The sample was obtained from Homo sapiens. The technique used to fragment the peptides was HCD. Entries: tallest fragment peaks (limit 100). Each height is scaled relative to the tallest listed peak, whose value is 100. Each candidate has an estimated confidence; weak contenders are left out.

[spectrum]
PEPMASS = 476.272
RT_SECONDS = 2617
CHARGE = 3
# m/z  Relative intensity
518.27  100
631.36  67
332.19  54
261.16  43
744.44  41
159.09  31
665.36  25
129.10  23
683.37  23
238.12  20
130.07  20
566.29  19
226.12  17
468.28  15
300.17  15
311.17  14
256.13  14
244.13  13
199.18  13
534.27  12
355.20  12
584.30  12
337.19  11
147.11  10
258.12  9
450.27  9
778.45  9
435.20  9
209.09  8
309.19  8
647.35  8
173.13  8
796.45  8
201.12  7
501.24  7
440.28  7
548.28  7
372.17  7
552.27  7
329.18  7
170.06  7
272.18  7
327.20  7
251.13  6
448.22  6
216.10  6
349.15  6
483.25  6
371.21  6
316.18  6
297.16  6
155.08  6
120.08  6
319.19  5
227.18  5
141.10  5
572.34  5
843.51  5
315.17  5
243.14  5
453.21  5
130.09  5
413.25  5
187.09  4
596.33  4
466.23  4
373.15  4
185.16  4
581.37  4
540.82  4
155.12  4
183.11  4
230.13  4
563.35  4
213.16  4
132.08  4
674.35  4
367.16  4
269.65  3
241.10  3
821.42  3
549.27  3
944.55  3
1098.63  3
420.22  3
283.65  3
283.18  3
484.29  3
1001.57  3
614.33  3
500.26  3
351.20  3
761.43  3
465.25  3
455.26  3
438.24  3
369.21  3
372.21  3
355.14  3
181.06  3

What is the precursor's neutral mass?
With 1.00728 as the proton mass, (m/z − 1.00728) × 3 = 1425.794 Da.

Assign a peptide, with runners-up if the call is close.
LSQPGTVLLWANK 0.99

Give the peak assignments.
y4+ = 518.27 | y5+ = 631.36 | y3+ = 332.19 | y2+ = 261.16 | y6+ = 744.44 | imm W = 159.09 | b7-H2O+ = 665.36 | y1-H2O+ = 129.10 | b7+ = 683.37 | PGT-H2O internal = 238.12 | b6-H2O+ = 566.29 | QP internal = 226.12 | PGTVL internal = 468.28 | LW internal = 300.17 | b3-H2O+ = 311.17 | PGT internal = 256.13 | y2-NH3+ = 244.13 | LL-CO internal = 199.18 | PGTV internal = 355.20 | b6+ = 584.30 | y1+ = 147.11 | WA internal = 258.12 | b8-H2O+ = 778.45 | a2+ = 173.13 | b8+ = 796.45 | b2+ = 201.12 | y4-NH3+ = 501.24 | WAN internal = 372.17 | b3+ = 329.18 | LW-CO internal = 272.18 | y4-NH3++ = 251.13 | SQ internal = 216.10 | b5+ = 483.25 | LWA internal = 371.21 | y5++ = 316.18 | PG internal = 155.08 | LL internal = 227.18 | y7+ = 843.51 | y3-NH3+ = 315.17 | y2-H2O+ = 243.14 | y1-NH3+ = 130.09 | LLW internal = 413.25 | b5-NH3+ = 466.23 | VL-CO internal = 185.16 | PGTVLL internal = 581.37 | y10-H2O++ = 540.82 | b2-H2O+ = 183.11 | WA-CO internal = 230.13 | VL internal = 213.16 | y8+ = 944.55 | y10+ = 1098.63 | LLWA internal = 484.29 | y9+ = 1001.57 | y5-NH3+ = 614.33 | y4-H2O+ = 500.26 | b5-H2O+ = 465.25 | a5+ = 455.26

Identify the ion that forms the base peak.
m/z 518.27 is labelled y4+, which refers to the last 4 residues (WANK), charge 1+.

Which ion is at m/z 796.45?
The ion observed at m/z 796.45 is b8+. It represents the first 8 residues (LSQPGTVL), charge 1+.

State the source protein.
Protein-lysine methyltransferase METTL21C (METTL21C, Q5VZV1), residues 212 to 224.

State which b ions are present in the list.
b2, b3, b5, b6, b7 and b8.